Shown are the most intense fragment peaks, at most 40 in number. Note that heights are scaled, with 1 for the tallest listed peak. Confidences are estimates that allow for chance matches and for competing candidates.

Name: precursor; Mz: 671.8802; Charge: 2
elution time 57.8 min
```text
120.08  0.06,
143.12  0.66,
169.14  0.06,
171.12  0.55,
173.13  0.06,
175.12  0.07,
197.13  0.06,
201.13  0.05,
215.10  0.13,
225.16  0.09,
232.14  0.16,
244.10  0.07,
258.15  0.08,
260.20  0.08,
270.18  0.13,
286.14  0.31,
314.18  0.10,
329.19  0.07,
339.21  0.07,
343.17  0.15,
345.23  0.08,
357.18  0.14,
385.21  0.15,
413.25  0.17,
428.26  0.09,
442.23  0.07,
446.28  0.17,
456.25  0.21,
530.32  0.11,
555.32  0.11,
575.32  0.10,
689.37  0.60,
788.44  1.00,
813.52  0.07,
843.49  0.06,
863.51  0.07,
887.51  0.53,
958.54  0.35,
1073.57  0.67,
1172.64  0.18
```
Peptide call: GIVDAVVNETLGR (confident)
PTMs: none
Elemental formula: C57H99N17O20
Precursor error: +15.3 ppm
Stretches of unproven order: G1-I2
Explained peaks: 143.12 [a2+], 171.12 [b2+], 175.12 [y1+], 215.10 [internal VD], 232.14 [y2+], 244.10 [internal NE], 270.18 [b3+], 286.14 [internal VDA], 343.17 [internal VNE], 345.23 [y3+], 385.21 [b4+], 428.26 [a5+], 442.23 [internal VVNE], 446.28 [y4+], 456.25 [b5+], 555.32 [b6+], 575.32 [y5+], 689.37 [y6+], 788.44 [y7+], 887.51 [y8+], 958.54 [y9+], 1073.57 [y10+], 1172.64 [y11+]

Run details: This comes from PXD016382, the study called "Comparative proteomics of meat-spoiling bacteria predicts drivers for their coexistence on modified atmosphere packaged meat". Recorded for this sample: material: bacterial cells; medium: meat simulation medium; time: exponential growth phase. Proteolysis: trypsin. The fragmentation method was HCD, and the measurements were made on Q Exactive HF-X.